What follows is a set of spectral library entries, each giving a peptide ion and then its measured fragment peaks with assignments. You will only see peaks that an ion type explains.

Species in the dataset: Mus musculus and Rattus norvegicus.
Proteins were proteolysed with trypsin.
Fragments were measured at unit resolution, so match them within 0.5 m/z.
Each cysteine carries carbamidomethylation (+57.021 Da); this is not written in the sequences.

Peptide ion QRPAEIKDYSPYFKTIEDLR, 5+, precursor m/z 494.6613
288.16 17 y2
403.32 6 y3
428.08 100 y10+++
437.82 6 y7++
453.12 5 b4
511.45 38 y12+++ or y8++
532.44 5 y4
551.51 14 b9++
582.26 6 b5
586.04 42 b10-H2O++
595.01 72 b10++
641.57 78 y10++
746.49 6 y6
Match probability: 99%

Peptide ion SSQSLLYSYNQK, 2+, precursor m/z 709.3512
389.22 11 y3
390.24 4 b4
485.26 13 b5-H2O
503.32 10 b5
552.35 20 y4
598.39 14 b6-H2O
616.40 21 b6
622.38 13 y5-NH3 or y10++
639.40 70 y5
761.47 11 b7-H2O
779.51 13 b7
784.38 4 y6-H2O
785.39 5 y6-NH3
802.46 100 y6
803.33 4 y6 isotope
848.55 6 b8-H2O
866.46 5 b8
898.60 4 y7-NH3
915.55 78 y7
1028.64 10 y8
1029.57 6 b9
1115.75 14 y9
Match probability: 99%